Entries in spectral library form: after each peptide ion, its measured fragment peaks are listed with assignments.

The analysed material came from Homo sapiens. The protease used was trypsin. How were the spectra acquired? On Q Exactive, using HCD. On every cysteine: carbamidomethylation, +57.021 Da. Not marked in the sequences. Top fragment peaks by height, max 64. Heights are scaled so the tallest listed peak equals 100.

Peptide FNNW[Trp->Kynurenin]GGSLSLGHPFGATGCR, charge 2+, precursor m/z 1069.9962
110.072 [1.7] [Imm-H]
117.717 [1.5]
118.942 [1.5]
120.081 [7.4] [Imm-F]
146.060 [1.6]
174.055 [2.1]
175.119 [5.0] [y1]
213.066 [4.8]
217.098 [1.5]
229.093 [1.6] [int NN]
245.091 [1.6] [b2-NH3]
262.118 [9.7] [b2]
305.124 [3.4] [int NW[Trp->Kynurenin]]
359.135 [3.6] [b3-NH3]
376.161 [3.8] [b3]
392.171 [5.6] [y3]
393.189 [3.1]
493.218 [8.2] [y4]
564.255 [4.2] [y5]
566.234 [1.6] [b4]
621.276 [13.1] [y6]
730.359 [1.6] [y14²⁺]
732.272 [1.8]
749.297 [1.7] [b7-H2O]
758.865 [2.3] [y15²⁺]
768.344 [4.9] [y7]
787.378 [2.6] [y16²⁺]
805.362 [1.6]
845.357 [2.1]
847.393 [2.2] [y8-H2O]
848.373 [3.5] [y8-NH3]
864.901 [2.8]
865.396 [100.0] [y8]
873.902 [2.3] [y17-NH3²⁺]
882.414 [3.0] [y17²⁺]
930.929 [2.2] [y18-NH3²⁺]
931.416 [1.7]
932.384 [1.6]
939.434 [3.5] [y18²⁺]
939.939 [5.2] [y18²⁺ 13C]
996.959 [2.3]
1001.946 [3.2]
1002.453 [18.0] [y9]
1052.476 [2.8]
1059.476 [32.1] [y10]
1061.484 [15.2] [prec-NH3²⁺]
1172.561 [13.1] [y11]
1228.582 [2.5]
1229.570 [2.6]
1239.554 [1.5]
1241.576 [1.6] [y12-H2O]
1246.596 [7.3] [a12]
1256.576 [4.3] [b12-H2O]
1257.571 [5.6] [b12-NH3]
1259.592 [25.0] [y12]
1274.589 [13.4] [b12]
1372.678 [7.9] [y13]
1459.713 [4.5] [y14]
1516.732 [7.0] [y15]
1518.719 [2.9] [b14]
1556.723 [1.5] [y16-NH3]
1573.753 [14.0] [y16]
1746.817 [1.7]
1763.814 [1.9] [y17]
Probability: 0.90

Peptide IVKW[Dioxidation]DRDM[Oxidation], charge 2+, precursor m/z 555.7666
110.071 [3.1]
129.102 [71.2]
130.086 [4.7]
136.075 [4.7]
147.076 [1.5]
147.113 [5.8]
157.133 [9.9]
166.053 [3.2] [y1]
185.128 [1.5]
185.165 [83.3] [a2]
208.397 [1.8]
213.160 [17.6] [b2]
228.171 [6.3] [int VK]
240.134 [2.4]
242.149 [1.5]
257.160 [2.3]
258.144 [2.4]
355.234 [2.4]
373.182 [3.4] [y3-CH4SO]
376.173 [2.0]
409.177 [6.8]
417.690 [21.9] [y6-CH4SO²⁺]
432.170 [2.7]
435.692 [2.4]
437.179 [5.4] [y3]
440.684 [6.5] [y6-H2O²⁺]
441.176 [14.7] [y6-NH3²⁺]
449.689 [52.3] [y6²⁺]
449.747 [3.1]
459.244 [2.6]
467.225 [9.5] [y7-CH4SO²⁺]
468.237 [4.8]
488.209 [4.4] [y4-CH4SO]
490.217 [2.8] [y7-H2O²⁺]
499.223 [32.6] [y7²⁺]
523.766 [10.1] [prec-CH4SO²⁺]
552.208 [12.5] [y4]
658.353 [4.6]
689.250 [9.5]
705.328 [2.6]
706.278 [22.5] [y5-CH4SO]
708.335 [2.5]
733.327 [5.1]
735.371 [1.5]
742.279 [1.4]
751.334 [3.1]
752.266 [5.4] [y5-H2O]
753.250 [15.4] [y5-NH3]
770.276 [52.3] [y5]
784.382 [4.4]
807.346 [1.4]
833.479 [4.3]
834.372 [59.9] [y6-CH4SO]
834.468 [1.7]
837.407 [2.9]
838.412 [8.3]
880.360 [10.4] [y6-H2O]
895.400 [2.1]
898.371 [100.0] [y6]
898.473 [3.5]
933.444 [11.1] [y7-CH4SO]
935.460 [4.3]
979.428 [2.7] [y7-H2O]
997.441 [17.9] [y7]
Probability: 0.90

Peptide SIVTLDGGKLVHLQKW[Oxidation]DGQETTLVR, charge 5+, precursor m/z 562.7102
104.053 [1.9]
110.071 [2.5] [Imm-H]
120.081 [2.6]
128.107 [10.1]
129.102 [14.4]
136.076 [5.5]
159.113 [5.6]
171.149 [6.3]
173.128 [100.0] [a2]
175.119 [5.2] [y1]
183.113 [4.5] [b2-H2O]
185.165 [2.3]
187.108 [3.1]
187.144 [19.2] [int TL-CO]
199.144 [2.1]
201.123 [27.0] [b2]
215.139 [4.7] [int TL]
274.187 [2.1] [y2]
296.196 [2.9]
387.271 [4.0] [y3]
457.737 [2.3]
488.318 [7.0] [y4]
538.814 [1.9]
541.781 [2.4]
553.628 [2.2]
556.957 [2.4]
557.285 [4.8]
589.366 [10.3] [y5]
601.792 [7.6] [y10-H2O²⁺]
628.588 [2.1]
628.843 [2.0]
639.849 [4.3]
657.825 [2.4]
674.843 [3.5] [y11²⁺]
697.360 [3.5]
707.380 [2.4]
712.377 [3.3]
718.409 [6.8] [y6]
719.403 [2.6]
727.729 [6.3] [y19³⁺]
730.365 [2.7] [y12-NH3²⁺]
739.367 [1.9]
753.905 [3.5]
760.068 [3.5]
760.401 [5.9]
766.070 [12.4] [y20³⁺]
787.397 [3.2]
795.418 [3.3] [y13²⁺]
797.762 [3.7]
803.767 [9.0] [y21³⁺]
820.464 [3.8]
831.779 [2.7]
837.447 [4.4] [y22³⁺]
848.433 [1.9]
854.939 [1.9] [y14-H2O²⁺]
863.945 [4.6] [y14²⁺]
875.425 [2.8]
903.487 [20.0] [y8]
913.482 [2.8] [y15²⁺]
914.470 [2.9]
931.969 [2.5]
1018.514 [9.0] [y9]
1202.579 [3.8] [y10-H2O]
1220.589 [5.1] [y10]
Probability: 0.90

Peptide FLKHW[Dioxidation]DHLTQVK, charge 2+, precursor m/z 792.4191
110.071 [12.7] [Imm-H]
120.081 [19.5] [Imm-F]
129.102 [100.0] [y1-H2O]
130.086 [7.1] [y1-NH3]
147.113 [14.0] [y1]
230.114 [7.6] [int TQ]
231.124 [14.7]
233.165 [27.4] [a2]
242.186 [5.6] [int LK]
246.181 [15.7] [y2]
261.159 [8.0] [b2]
293.113 [5.2]
356.228 [6.4] [y3-H2O]
357.212 [8.9] [y3-NH3]
374.240 [10.3] [y3]
442.230 [7.3]
471.161 [6.0] [int HW[Dioxidation]D]
475.287 [26.0] [y4]
508.303 [19.9] [b4-H2O]
539.755 [8.6]
541.281 [6.2]
555.280 [11.0] [b8²⁺]
580.317 [9.9]
588.371 [8.7] [y5]
589.289 [8.6] [y9-H2O²⁺]
596.797 [8.7] [b9-H2O²⁺]
598.295 [29.1] [y9²⁺]
605.805 [11.7] [b9²⁺]
614.317 [8.3]
652.316 [4.9]
653.335 [5.9] [y10-H2O²⁺]
660.826 [16.8] [b10-H2O²⁺]
661.845 [7.3]
662.343 [45.4] [y10²⁺]
669.832 [36.9] [b10²⁺]
705.368 [14.0]
710.365 [5.9] [b11-H2O²⁺]
718.885 [11.5] [y11²⁺]
719.367 [27.2] [b11²⁺]
721.305 [6.1]
725.429 [27.7] [y6]
726.369 [9.2] [b5-H2O]
744.381 [5.8] [b5]
783.414 [17.1] [prec-H2O²⁺]
840.456 [12.0] [y7]
849.399 [6.1]
859.408 [18.3] [b6]
950.404 [7.0]
996.465 [11.8] [b7]
1022.562 [6.2]
1041.498 [13.6] [y8-NH3]
1049.477 [9.1]
1058.525 [26.6] [y8]
1078.499 [5.2]
1081.558 [5.6] [a8]
1109.549 [15.7] [b8]
1141.599 [12.6]
1159.626 [5.8]
1177.570 [11.9] [y9-H2O]
1192.592 [5.3] [b9-H2O]
1195.584 [58.0] [y9]
1210.603 [7.9] [b9]
1323.678 [14.0] [y10]
1338.660 [8.0] [b10]
Probability: 0.90